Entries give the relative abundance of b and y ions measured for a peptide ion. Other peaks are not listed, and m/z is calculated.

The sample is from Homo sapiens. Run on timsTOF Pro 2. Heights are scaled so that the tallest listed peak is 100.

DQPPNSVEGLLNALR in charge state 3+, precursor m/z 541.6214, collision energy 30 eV
(244.093, 66.2) "b2"
(288.203, 17.6) "y2"
(293.687, 51.4) "y5^2"
(359.240, 39.4) "y3"
(438.198, 38.0) "b4"
(473.283, 38.9) "y4"
(536.311, 34.7) "y10^2"
(586.367, 35.6) "y5"
(639.273, 55.6) "b6"
(641.859, 50.0) "y12^2"
(690.386, 100.0) "y13^2"
(699.451, 31.0) "y6"
(738.342, 16.7) "b7"
(756.473, 87.9) "y7"
(885.515, 36.1) "y8"
(924.406, 31.9) "b9"
(984.584, 25.9) "y9"
(1037.490, 37.5) "b10"
(1185.659, 20.4) "y11"

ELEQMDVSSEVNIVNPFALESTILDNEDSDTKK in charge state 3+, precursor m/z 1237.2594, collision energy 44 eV
(500.235, 54.4) "b4"
(631.276, 83.1) "b5"
(693.341, 51.8) "y6"
(746.303, 42.0) "b6"
(797.876, 68.8) "y14^2"
(845.371, 56.2) "b7"
(889.936, 100.0) "y16^2"
(932.403, 72.3) "b8"
(963.471, 46.4) "y17^2"
(1011.997, 40.2) "y18^2"
(1019.435, 34.8) "b9"
(1069.018, 81.2) "y19^2"
(1118.553, 64.3) "y20^2"
(1148.478, 31.2) "b10"
(1164.538, 87.5) "y10"
(1232.116, 50.0) "y22^2"
(1281.650, 58.9) "y23^2"
(1389.688, 32.2) "y25^2"
(1433.204, 81.2) "y26^2"
(1482.738, 39.3) "y27^2"
(1540.251, 62.5) "y28^2"
(1605.772, 57.1) "y29^2"
(1687.784, 50.0) "b15"

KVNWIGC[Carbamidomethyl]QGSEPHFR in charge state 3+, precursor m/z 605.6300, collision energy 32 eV
(228.171, 20.6) "b2"
(322.187, 18.5) "y2"
(342.214, 18.2) "b3"
(343.174, 40.3) "y5^2"
(386.690, 37.3) "y6^2"
(459.246, 39.4) "y3"
(522.258, 24.2) "b9^2"
(528.293, 15.8) "b4"
(556.299, 100.0) "y4"
(559.246, 17.3) "y9^2"
(565.774, 25.4) "b10^2"
(587.757, 32.3) "y10^2"
(641.377, 45.1) "b5"
(644.299, 22.1) "y11^2"
(685.342, 20.9) "y5"
(698.398, 20.3) "b6"
(737.338, 12.5) "y12^2"
(772.374, 61.8) "y6"
(794.360, 40.3) "y13^2"
(829.395, 22.4) "y7"
(858.429, 23.3) "b7"
(957.454, 16.4) "y8"
(986.488, 19.4) "b8"
(1043.509, 11.3) "b9"
(1117.484, 14.0) "y9"
(1130.541, 21.2) "b10"
(1174.506, 12.8) "y10"
(1287.590, 9.6) "y11"

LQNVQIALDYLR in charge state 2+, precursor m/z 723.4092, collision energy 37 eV
(242.150, 20.4) "b2"
(288.203, 4.4) "y2"
(356.193, 35.8) "b3"
(451.266, 13.7) "y3"
(455.261, 18.3) "b4"
(566.293, 29.2) "y4"
(583.320, 4.3) "b5"
(679.377, 40.1) "y5"
(696.404, 5.9) "b6"
(750.414, 100.0) "y6"
(767.441, 6.8) "b7"
(863.499, 38.5) "y7"
(880.525, 4.3) "b8"
(991.557, 94.8) "y8"
(995.552, 3.3) "b9"
(1090.625, 17.7) "y9"
(1158.615, 1.8) "b10"
(1204.668, 26.3) "y10"
(1271.699, 2.5) "b11"
(1332.727, 2.4) "y11"

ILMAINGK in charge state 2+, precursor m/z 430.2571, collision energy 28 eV
(318.177, 56.1) "y3"
(431.261, 86.2) "y4"
(502.298, 57.8) "y5"
(633.339, 100.0) "y6"
(746.423, 74.8) "y7"

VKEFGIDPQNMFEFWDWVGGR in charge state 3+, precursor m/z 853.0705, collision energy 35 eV
(232.140, 25.0) "y2"
(289.162, 28.5) "y3"
(357.213, 13.5) "b3"
(388.230, 35.6) "y4"
(438.212, 42.6) "y7^2"
(504.282, 25.0) "b4"
(507.766, 20.8) "b9^2"
(511.746, 37.2) "y8^2"
(561.303, 22.1) "b5"
(564.788, 31.7) "b10^2"
(574.310, 21.8) "y5"
(630.308, 31.7) "b11^2"
(649.801, 16.3) "y10^2"
(674.387, 24.0) "b6"
(689.337, 100.0) "y6"
(703.842, 25.6) "b12^2"
(715.322, 48.7) "y11^2"
(768.364, 31.7) "b13^2"
(772.343, 25.0) "y12^2"
(789.414, 24.0) "b7"
(836.372, 24.7) "y13^2"
(841.898, 38.8) "b14^2"
(875.416, 44.9) "y7"
(884.899, 23.7) "y14^2"
(934.937, 27.9) "b15^2"
(942.412, 27.9) "y15^2"
(992.451, 17.9) "b16^2"
(1014.525, 3.5) "b9"
(1022.484, 36.2) "y8"
(1085.491, 15.4) "b17^2"
(1128.568, 29.5) "b10"
(1135.025, 7.4) "b18^2"
(1151.527, 27.9) "y9"
(1163.536, 22.8) "b19^2"
(1165.520, 30.4) "y19^2"
(1259.609, 12.8) "b11"
(1298.595, 29.8) "y10"
(1535.720, 14.4) "b13"

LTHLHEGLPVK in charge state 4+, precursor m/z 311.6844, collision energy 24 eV
(172.121, 7.1) "y3^2"
(246.181, 74.6) "y2"
(343.234, 51.6) "y3"
(352.198, 100.0) "b3"
(394.706, 73.8) "b7^2"
(465.282, 71.4) "b4"
(602.341, 64.3) "b5"
(779.441, 38.9) "y7"
(788.405, 52.4) "b7"

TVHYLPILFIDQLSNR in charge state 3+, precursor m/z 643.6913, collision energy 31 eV
(376.194, 77.0) "y3"
(412.737, 100.0) "b7^2"
(542.813, 59.0) "b9^2"
(617.337, 39.3) "y5"
(732.363, 14.1) "y6"
(824.466, 53.4) "b7"
(1197.703, 5.1) "b10"

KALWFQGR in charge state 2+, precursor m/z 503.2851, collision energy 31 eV
(313.223, 95.7) "b3"
(507.267, 79.3) "y4"
(693.347, 100.0) "y5"
(774.430, 64.1) "b6"
(806.431, 83.7) "y6"
(877.468, 71.7) "y7"

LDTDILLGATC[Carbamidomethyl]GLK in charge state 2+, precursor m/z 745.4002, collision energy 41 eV
(229.118, 14.8) "b2"
(317.218, 21.9) "y3"
(330.166, 24.8) "b3"
(445.193, 39.1) "b4"
(477.249, 29.5) "y4"
(558.277, 53.3) "b5"
(578.297, 20.2) "y5"
(649.334, 15.9) "y6"
(671.361, 55.5) "b6"
(706.355, 100.0) "y7"
(784.445, 1.9) "b7"
(819.439, 57.8) "y8"
(841.467, 10.0) "b8"
(912.504, 11.6) "b9"
(932.523, 49.3) "y9"
(1045.607, 15.9) "y10"
(1160.634, 15.2) "y11"
(1261.682, 6.2) "y12"
(1376.709, 15.3) "y13"

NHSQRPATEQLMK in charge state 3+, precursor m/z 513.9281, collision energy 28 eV
(278.153, 72.7) "y2"
(391.237, 60.4) "y3"
(459.242, 100.0) "y8^2"
(511.244, 87.6) "b9^2"
(575.273, 89.3) "b10^2"
(631.815, 69.4) "b11^2"
(644.838, 90.1) "y11^2"
(648.339, 97.5) "y5"
(892.438, 35.5) "b8"
(1262.624, 30.6) "b11"